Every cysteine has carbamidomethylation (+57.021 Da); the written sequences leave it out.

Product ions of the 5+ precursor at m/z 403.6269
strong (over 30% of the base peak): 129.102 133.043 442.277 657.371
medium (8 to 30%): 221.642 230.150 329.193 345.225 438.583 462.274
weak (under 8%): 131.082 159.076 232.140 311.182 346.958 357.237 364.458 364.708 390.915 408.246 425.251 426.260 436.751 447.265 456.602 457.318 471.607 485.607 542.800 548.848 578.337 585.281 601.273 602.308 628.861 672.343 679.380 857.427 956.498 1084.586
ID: TKKVGKAPKSACGVCPGRL
Reliability: very high, 99%
Calculated mass: 2013.0976 Da
Error: +0.3 ppm
Matched intensity: 64%
Backbone bonds with an ion: 9 of 18
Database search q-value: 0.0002
Protein match: Large ribosomal subunit protein eL34 (RPL34, P49207)
Observed mass: 2013.098 Da
Order not fixed by the main ion series: T1-K2, K3-V4, G5-A7, P8-A11, G17-L19
Annotation: 131.082: SA-CO internal, 133.043: Imm-C(cam), 159.076: SA internal, 221.642: y4 2+, 230.150: b2, 311.182: PGR internal, 345.225: y3, 357.237: b7 2+, 425.251: y4-NH3, 438.583: b13 3+, 442.277: y4, 457.318: b4, 471.607: b14 3+, 548.848: b11 2+, 585.281: y5-NH3, 601.273: PKSACG internal, 602.308: y5, 628.861: b12 2+, 657.371: b13 2+

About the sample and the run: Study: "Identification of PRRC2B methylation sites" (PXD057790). This one is from Homo sapiens. Anti-HA immunoprecipitation from HEK 293T cells; S-trap digestion with chymotrypsin, reduction and alkylation, Oasis HLB cleanup; nanoAcquity nanoLC on Q Exactive Plus, DDA Top10; Proteome Discoverer search for arginine methylation. The enzyme used for digestion was chymotrypsin. Fragment ions were generated by HCD.